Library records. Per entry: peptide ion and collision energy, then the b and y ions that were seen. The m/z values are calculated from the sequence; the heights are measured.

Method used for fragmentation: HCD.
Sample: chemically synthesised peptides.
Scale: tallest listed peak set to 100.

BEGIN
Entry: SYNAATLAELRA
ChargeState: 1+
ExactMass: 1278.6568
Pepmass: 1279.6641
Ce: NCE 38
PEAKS
246.156 16 = y2
251.103 50 = b2
359.240 100 = y3
365.146 89 = b3
436.183 85 = b4
488.283 17 = y4
507.220 23 = b5
559.320 15 = y5
608.267 20 = b6
672.404 13 = y6
721.352 12 = b7
773.452 7 = y7
844.489 12 = y8
915.526 10 = y9
1190.616 16 = b11
END

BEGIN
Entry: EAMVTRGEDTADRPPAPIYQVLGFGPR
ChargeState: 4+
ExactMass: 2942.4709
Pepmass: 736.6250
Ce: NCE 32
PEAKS
175.119 10 = y1
201.087 12 = b2
272.172 6 = y2
323.687 3 = y6 2+
329.193 18 = y3
332.127 2 = b3
476.262 20 = y4
518.782 2 = y9 2+
533.283 100 = y5
646.367 80 = y6
745.436 33 = y7
834.473 3 = y15 2+
838.435 3 = y23 3+
849.399 18 = b16 2+
871.458 5 = y24 3+
873.494 18 = y8
891.443 4 = b25 3+
897.926 3 = b17 2+
954.468 13 = b18 2+
978.029 2 = y18 2+
1035.999 5 = b19 2+
1100.029 3 = b20 2+
1276.547 3 = b12
END

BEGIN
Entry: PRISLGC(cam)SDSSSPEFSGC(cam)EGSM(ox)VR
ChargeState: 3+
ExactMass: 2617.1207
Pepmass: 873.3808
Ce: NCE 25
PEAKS
175.119 8 = y1
254.161 4 = b2
274.187 5 = y2
367.245 3 = b3
421.223 3 = y3
427.678 5 = y7 2+
454.277 4 = b4
456.189 4 = y8 2+
493.740 11 = b9 2+
499.705 6 = y9 2+
508.255 6 = y4
537.256 12 = b10 2+
565.276 23 = y5
567.361 6 = b5
573.239 13 = y10 2+
580.772 11 = b11 2+
624.288 18 = b12 2+
624.383 2 = b6
686.287 100 = y12 2+
694.319 18 = y6
729.803 12 = y13 2+
737.336 38 = b14 2+
784.413 4 = b7
810.870 27 = b15 2+
854.386 29 = b16 2+
882.896 4 = b17 2+
911.371 47 = y8
962.912 5 = b18 2+
986.472 12 = b9
998.403 55 = y9
1027.433 8 = b19 2+
1073.504 8 = b10
1145.471 24 = y10
1160.536 10 = b11
1247.568 44 = b12
1274.514 7 = y11
1371.567 39 = y12
1473.664 10 = b14
1620.732 4 = b15
END

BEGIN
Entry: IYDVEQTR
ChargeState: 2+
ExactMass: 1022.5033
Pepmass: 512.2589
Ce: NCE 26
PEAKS
175.119 1 = y1
276.167 2 = y2
277.155 15 = b2
316.672 1 = y5 2+
392.182 12 = b3
404.225 5 = y3
455.717 3 = y7 2+
491.250 1 = b4
533.268 16 = y4
620.293 1 = b5
632.336 19 = y5
747.363 100 = y6
748.351 32 = b6
910.427 34 = y7
END

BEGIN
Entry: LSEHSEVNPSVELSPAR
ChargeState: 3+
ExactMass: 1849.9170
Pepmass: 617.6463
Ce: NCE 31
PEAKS
172.108 3 = y3 2+
175.119 14 = y1
201.123 8 = b2
215.624 3 = y4 2+
272.166 3 = y5 2+
343.209 22 = y3
430.241 61 = y4
448.709 16 = b8 2+
467.225 6 = b4
478.264 17 = y9 2+
497.235 8 = b9 2+
540.751 5 = b10 2+
543.325 63 = y5
554.257 6 = b5
590.286 2 = b11 2+
654.807 4 = b12 2+
672.367 100 = y6
683.299 16 = b6
771.436 62 = y7
782.368 26 = b7
858.468 20 = y8
869.424 5 = y16 2+
896.411 69 = b8
955.521 14 = y9
1080.496 7 = b10
1179.564 2 = b11
1308.607 4 = b12
END

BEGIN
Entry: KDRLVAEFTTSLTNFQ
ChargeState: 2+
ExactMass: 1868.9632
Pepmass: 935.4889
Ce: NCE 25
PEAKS
147.076 53 = y1
244.129 5 = b2
294.145 22 = y2
408.188 6 = y3
509.235 12 = y4
612.383 8 = b5
622.320 6 = y5
681.375 6 = b12 2+
788.920 27 = b14 2+
812.462 14 = b7
862.454 100 = b15 2+
871.441 10 = y15 2+
959.531 8 = b8
1058.515 6 = y9
1361.742 10 = b12
END

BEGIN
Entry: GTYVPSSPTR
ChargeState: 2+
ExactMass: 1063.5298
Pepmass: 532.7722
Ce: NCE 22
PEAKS
159.076 5 = b2
175.119 1 = y1
276.167 1 = y2
322.140 36 = b3
322.672 16 = y6 2+
372.206 4 = y7 2+
373.219 1 = y3
421.208 32 = b4
453.738 2 = y8 2+
460.251 1 = y4
504.261 1 = y9 2+
518.261 1 = b5
547.283 2 = y5
605.293 1 = b6
644.336 100 = y6
692.325 1 = b7
743.405 5 = y7
906.468 2 = y8
END

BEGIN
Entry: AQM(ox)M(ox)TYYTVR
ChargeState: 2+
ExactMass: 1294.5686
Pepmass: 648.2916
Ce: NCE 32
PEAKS
175.119 36 = y1
200.103 72 = b2
274.187 19 = y2
347.138 24 = b3
351.184 1 = y5 2+
375.235 53 = y3
475.226 6 = y7 2+
494.174 3 = b4
538.298 76 = y4
548.744 31 = y8 2+
612.773 5 = y9 2+
701.362 86 = y5
802.409 100 = y6
949.445 48 = y7
1096.480 36 = y8
END

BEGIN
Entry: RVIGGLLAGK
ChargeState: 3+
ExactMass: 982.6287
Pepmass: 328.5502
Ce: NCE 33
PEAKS
147.113 47 = y1
204.134 68 = y2
213.645 3 = b4 2+
256.177 31 = b2
275.171 77 = y3
369.261 7 = b3
388.255 28 = y4
426.282 19 = b4
483.304 100 = b5
596.388 27 = b6
END